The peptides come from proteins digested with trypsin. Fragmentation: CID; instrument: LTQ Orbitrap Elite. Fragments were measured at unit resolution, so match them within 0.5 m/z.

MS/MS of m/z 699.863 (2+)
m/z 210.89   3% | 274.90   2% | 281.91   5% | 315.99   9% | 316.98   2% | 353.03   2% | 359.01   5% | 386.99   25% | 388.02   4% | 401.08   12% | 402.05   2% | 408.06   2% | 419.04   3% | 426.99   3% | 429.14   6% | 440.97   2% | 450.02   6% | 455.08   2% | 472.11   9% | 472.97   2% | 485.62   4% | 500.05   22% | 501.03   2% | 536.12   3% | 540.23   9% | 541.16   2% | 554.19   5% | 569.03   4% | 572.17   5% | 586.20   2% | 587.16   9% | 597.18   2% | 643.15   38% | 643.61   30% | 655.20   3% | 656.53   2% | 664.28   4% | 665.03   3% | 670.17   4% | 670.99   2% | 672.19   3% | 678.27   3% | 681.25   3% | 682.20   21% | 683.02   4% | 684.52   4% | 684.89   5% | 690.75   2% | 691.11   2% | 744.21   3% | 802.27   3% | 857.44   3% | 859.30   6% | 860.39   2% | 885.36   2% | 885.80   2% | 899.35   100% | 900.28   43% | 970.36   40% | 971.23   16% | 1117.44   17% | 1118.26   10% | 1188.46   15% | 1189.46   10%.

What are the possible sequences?
1. LPAFAPFDFFAR, secure, 99%

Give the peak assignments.
210.89 (b(2)); 401.08 (a(4)); 429.14 (b(4)); 472.11 (a(5)); 485.62 (y(8)^2+); 500.05 (b(5)); 501.03 (b(5) iso1); 540.23 (y(4)); 541.16 (y(4) iso1); 597.18 (b(6)); 643.15 (y(11)^2+); 655.20 (y(5)); 744.21 (b(7)); 802.27 (y(6)); 859.30 (b(8)); 860.39 (b(8) iso1); 899.35 (y(7)); 900.28 (y(7) iso1); 970.36 (y(8)); 971.23 (y(8) iso1); 1117.44 (y(9)); 1118.26 (y(9) iso1); 1188.46 (y(10)); 1189.46 (y(10) iso1)